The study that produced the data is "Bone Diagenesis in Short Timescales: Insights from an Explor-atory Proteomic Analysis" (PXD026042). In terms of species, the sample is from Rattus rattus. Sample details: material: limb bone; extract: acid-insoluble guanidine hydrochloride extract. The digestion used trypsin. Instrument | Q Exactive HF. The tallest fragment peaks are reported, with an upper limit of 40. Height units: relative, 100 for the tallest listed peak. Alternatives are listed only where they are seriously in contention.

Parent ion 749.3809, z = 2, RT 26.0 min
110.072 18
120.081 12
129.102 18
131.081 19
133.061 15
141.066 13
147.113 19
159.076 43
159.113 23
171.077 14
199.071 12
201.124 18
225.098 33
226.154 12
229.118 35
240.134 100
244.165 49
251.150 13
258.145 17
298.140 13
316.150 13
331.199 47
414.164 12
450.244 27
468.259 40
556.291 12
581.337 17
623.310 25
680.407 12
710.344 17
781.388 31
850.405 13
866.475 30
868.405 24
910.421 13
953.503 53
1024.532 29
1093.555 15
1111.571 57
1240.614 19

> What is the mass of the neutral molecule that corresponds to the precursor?
1496.747 Da, the result of (m/z minus 1.00728) times 2.

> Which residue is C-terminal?
That is lysine (K).

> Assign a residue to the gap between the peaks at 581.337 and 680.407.
The spacing of 99.070 matches valine (V), whose residue mass is 99.068.

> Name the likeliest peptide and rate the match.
{"ASVESASGEVLHSPK": "99%"}

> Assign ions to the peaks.
* 110.07 = Imm-H
* 129.10 = y1-H2O
* 131.08 = a2
* 141.07 = b2-H2O
* 147.11 = y1
* 159.08 = b2
* 201.12 = internal VE-CO
* 225.10 = internal HS
* 226.15 = y2-H2O
* 229.12 = internal VE
* 240.13 = b3-H2O
* 244.17 = y2
* 251.15 = internal LH
* 258.15 = b3
* 298.14 = internal SVE-H2O
* 316.15 = internal SVE
* 331.20 = y3
* 450.24 = y4-H2O
* 468.26 = y4
* 556.29 = y11++
* 581.34 = y5
* 680.41 = y6
* 866.48 = y8
* 953.50 = y9
* 1024.53 = y10
* 1093.56 = y11-H2O
* 1111.57 = y11
* 1240.61 = y12

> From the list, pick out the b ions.
b2 and b3.